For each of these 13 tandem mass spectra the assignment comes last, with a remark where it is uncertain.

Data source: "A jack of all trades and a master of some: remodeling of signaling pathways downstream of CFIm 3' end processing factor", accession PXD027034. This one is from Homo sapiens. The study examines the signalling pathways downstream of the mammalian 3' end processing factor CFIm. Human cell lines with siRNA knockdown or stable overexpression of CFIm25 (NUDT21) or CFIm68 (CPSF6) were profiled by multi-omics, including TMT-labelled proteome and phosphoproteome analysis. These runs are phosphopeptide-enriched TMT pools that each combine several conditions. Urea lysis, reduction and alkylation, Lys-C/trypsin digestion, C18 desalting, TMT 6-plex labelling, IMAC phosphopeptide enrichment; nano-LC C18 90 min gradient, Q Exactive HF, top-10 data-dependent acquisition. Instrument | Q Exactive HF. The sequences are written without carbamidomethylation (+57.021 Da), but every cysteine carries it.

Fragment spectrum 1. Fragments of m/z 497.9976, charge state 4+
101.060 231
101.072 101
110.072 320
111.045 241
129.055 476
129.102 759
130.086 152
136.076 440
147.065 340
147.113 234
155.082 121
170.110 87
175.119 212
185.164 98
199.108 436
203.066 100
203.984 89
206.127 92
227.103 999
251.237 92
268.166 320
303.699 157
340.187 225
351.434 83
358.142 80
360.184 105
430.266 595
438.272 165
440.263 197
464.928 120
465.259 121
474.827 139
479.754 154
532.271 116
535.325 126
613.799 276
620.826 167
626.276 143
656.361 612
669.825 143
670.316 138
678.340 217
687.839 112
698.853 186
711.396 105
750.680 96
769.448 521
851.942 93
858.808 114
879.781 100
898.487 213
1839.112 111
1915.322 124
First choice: unknown

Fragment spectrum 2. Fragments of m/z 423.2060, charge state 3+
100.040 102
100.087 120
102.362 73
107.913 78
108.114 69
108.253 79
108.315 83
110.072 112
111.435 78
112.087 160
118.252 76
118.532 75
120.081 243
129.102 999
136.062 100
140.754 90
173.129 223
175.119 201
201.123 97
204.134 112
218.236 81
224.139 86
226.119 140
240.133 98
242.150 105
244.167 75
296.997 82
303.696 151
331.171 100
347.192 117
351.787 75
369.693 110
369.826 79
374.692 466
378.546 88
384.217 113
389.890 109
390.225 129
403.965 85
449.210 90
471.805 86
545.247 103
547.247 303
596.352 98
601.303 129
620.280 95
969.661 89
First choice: unknown

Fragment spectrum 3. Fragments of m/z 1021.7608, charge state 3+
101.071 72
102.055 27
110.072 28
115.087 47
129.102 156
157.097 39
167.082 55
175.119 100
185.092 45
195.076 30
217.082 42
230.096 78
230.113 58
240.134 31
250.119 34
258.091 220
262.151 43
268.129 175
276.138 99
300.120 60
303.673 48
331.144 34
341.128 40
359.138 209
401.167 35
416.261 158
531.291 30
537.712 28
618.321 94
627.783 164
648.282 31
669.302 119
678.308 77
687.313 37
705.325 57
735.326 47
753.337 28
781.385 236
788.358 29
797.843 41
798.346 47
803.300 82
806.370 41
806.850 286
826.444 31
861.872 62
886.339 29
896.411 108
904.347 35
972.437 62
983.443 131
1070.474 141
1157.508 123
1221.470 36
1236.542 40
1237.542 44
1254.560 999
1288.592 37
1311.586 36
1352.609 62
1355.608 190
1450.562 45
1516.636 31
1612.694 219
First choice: no confident match

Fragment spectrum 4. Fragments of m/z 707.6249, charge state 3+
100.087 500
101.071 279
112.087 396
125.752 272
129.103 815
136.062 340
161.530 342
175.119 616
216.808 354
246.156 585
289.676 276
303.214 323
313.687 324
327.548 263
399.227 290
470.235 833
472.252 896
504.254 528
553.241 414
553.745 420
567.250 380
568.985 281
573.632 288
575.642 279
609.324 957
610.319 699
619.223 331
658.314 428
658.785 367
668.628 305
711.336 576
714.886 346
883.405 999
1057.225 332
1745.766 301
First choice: not identified

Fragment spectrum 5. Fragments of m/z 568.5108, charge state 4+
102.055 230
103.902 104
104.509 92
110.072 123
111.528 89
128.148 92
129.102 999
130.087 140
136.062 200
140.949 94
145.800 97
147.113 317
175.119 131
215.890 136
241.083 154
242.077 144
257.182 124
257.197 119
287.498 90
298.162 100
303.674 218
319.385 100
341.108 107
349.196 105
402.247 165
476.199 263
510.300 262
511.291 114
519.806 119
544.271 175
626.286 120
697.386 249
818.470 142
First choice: no confident match

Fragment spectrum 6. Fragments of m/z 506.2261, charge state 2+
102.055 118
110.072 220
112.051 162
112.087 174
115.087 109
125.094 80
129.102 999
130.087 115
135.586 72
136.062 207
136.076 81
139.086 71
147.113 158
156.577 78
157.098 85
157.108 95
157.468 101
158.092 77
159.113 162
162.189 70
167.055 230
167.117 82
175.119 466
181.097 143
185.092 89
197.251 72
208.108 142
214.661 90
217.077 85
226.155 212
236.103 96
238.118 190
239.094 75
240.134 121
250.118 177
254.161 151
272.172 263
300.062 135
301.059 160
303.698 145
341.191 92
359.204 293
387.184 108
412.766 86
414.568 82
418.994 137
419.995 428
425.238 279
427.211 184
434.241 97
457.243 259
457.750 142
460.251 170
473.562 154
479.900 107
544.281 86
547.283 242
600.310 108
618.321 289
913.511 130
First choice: no confident match

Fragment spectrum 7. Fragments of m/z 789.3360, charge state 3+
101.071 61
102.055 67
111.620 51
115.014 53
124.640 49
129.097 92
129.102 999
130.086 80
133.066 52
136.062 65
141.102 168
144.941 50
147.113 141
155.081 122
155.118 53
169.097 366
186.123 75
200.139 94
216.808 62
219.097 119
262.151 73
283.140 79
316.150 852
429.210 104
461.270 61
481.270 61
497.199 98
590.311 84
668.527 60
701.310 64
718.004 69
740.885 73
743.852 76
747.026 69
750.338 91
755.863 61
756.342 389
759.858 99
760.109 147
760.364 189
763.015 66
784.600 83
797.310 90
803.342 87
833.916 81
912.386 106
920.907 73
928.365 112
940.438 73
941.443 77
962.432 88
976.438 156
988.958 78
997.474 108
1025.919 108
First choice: none found

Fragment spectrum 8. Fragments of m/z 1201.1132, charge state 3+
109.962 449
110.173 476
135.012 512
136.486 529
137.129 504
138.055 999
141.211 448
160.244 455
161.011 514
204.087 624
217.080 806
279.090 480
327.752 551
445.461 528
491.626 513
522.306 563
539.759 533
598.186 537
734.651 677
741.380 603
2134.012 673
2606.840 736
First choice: unassigned

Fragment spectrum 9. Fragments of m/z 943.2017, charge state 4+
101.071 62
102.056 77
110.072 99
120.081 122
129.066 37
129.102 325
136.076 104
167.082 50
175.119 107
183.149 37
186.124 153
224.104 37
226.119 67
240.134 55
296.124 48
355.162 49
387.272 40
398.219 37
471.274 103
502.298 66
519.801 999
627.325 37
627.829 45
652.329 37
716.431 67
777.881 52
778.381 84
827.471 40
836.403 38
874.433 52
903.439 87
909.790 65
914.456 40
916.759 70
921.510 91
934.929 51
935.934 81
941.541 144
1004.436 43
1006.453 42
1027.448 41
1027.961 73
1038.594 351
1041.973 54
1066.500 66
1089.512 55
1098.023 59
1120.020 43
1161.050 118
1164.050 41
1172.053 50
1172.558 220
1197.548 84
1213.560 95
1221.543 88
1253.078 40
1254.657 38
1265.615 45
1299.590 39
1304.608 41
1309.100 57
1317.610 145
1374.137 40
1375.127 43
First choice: no confident match

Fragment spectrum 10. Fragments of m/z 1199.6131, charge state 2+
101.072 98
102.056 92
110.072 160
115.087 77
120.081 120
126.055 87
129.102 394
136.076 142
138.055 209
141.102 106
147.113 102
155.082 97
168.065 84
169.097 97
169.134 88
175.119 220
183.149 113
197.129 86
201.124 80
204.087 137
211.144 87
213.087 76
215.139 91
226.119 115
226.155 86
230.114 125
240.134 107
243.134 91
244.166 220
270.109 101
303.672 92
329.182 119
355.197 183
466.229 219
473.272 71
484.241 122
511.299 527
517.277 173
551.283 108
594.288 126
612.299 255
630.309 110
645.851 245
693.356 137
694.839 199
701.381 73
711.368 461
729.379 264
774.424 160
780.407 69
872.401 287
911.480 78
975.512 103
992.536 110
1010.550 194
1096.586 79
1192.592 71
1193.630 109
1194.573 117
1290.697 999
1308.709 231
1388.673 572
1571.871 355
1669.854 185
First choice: no reliable match

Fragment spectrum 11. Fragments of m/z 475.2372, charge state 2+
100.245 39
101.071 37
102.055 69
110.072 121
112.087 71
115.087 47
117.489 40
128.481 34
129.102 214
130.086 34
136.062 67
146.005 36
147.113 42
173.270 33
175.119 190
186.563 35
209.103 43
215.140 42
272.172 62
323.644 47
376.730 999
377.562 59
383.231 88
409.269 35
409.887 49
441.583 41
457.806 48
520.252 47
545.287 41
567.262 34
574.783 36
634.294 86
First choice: no peptide assigned

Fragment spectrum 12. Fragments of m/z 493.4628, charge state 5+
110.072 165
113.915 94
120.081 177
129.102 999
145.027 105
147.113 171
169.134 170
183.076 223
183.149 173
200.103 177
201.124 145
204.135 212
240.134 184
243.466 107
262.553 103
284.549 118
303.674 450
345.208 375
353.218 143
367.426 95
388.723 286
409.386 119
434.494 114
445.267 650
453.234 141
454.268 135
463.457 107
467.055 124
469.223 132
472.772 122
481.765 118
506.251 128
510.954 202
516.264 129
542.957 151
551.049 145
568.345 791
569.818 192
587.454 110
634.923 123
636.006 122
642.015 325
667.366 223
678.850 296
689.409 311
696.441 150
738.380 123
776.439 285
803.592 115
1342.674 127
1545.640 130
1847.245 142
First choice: no peptide assigned

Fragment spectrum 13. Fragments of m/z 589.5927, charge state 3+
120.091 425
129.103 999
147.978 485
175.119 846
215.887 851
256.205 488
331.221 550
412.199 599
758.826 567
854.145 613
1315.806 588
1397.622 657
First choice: unassigned